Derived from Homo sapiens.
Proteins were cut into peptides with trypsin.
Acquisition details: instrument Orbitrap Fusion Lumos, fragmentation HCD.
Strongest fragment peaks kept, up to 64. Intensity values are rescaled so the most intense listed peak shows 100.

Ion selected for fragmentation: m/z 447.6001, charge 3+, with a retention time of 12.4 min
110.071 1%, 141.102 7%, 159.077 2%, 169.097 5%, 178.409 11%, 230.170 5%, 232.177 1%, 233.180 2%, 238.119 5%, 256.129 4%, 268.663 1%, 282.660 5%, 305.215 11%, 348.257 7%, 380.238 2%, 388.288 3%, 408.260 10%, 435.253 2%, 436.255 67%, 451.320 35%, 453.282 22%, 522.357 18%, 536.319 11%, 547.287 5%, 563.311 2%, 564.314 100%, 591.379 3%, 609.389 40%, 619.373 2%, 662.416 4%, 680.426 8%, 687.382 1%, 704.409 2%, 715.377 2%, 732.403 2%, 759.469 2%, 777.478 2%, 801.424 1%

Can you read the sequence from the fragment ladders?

Precursor record: m/z 447.6001 | charge 3+ | neutral mass 1339.778 Da.

y series, read from the C-terminus, starting from water plus a proton (19.018):
y1 451.320: +432.302 = K(+304.21)
y2 522.357: +71.037 = A
y3 609.389: +87.032 = S
y4 680.426: +71.037 = A
y5 777.478: +97.052 = P
Remainder from the last y ion to MH+: 563.31 = a mass that would fit C(+57.02) + V, or M + Q, after taking off the terminal +304.21

The b ladder begins at 1.007 (a proton) and is read from the N-terminus:
b1 436.255: +435.248 = M with the terminal +304.21
b2 564.314: +128.059 = Q
b4 732.403: +168.089 = a mass that would fit A + P
(MH+ - H2O) less the final b ion: 590.37 = an open gap

Matched peptide: [TMTpro]-MQPASAK[TMTpro]. Calculated mass: 1339.778 Da.

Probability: 99%
Fragment annotation: {"internal PA-CO": 141.10, "internal AS": 159.08, "internal PA": 169.10, "internal PAS-H2O": 238.12, "internal PAS": 256.13, "cleaved tag": 305.22, "y5-H2O++": 380.24, "a1": 408.26, "b1": 436.26, "y1": 451.32, "y2": 522.36, "a2": 536.32, "b2-NH3": 547.29, "b2": 564.31, "y3-H2O": 591.38, "y3": 609.39, "y4-H2O": 662.42, "y4": 680.43, "a4": 704.41, "b4-NH3": 715.38, "b4": 732.40, "y5-H2O": 759.47, "y5": 777.48, "b5-H2O": 801.42}